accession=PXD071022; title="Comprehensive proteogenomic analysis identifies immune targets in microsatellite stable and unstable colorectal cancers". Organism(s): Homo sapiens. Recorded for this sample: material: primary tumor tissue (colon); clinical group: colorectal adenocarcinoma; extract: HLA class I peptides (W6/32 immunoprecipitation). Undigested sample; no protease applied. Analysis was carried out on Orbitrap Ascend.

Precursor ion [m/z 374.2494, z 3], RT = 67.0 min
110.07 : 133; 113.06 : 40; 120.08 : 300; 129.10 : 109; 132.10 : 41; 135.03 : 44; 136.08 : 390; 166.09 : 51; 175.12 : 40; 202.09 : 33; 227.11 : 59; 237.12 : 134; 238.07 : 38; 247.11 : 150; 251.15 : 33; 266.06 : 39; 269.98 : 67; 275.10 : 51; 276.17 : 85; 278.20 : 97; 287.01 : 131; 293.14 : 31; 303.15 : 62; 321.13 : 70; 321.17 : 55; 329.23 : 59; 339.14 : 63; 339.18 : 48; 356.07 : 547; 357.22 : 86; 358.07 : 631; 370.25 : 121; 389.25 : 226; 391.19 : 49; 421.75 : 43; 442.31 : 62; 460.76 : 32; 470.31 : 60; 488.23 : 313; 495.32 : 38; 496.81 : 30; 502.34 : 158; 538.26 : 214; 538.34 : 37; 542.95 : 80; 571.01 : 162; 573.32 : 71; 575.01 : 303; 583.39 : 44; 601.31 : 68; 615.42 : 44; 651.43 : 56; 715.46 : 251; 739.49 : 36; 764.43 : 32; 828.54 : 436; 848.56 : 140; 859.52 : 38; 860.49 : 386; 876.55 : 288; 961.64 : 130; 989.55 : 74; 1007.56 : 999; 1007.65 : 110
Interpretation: RSIILRHLL
ID confidence: 0.90
PTMs: none | Elemental formula: C51H93N17O11 | Precursor error: +2.1 ppm | Matched intensity: 15% | Protein: Ubiquitin conjugation factor E4 B (UBE4B, O95155) | Protein positions: 1255-1263 | Neutral mass: 1119.726 Da
Peaks accounted for: immonium H = 110.07, y1 = 132.10, b2-17 = 227.11, a3 = 329.23, b3 = 357.22, b6^2 = 370.25, a4 = 442.31, b4 = 470.31, b8^2 = 495.32, y4 = 538.34, b5 = 583.39, y5 = 651.43, b6 = 739.49, a7 = 848.56, b7-17 = 859.52, b7 = 876.55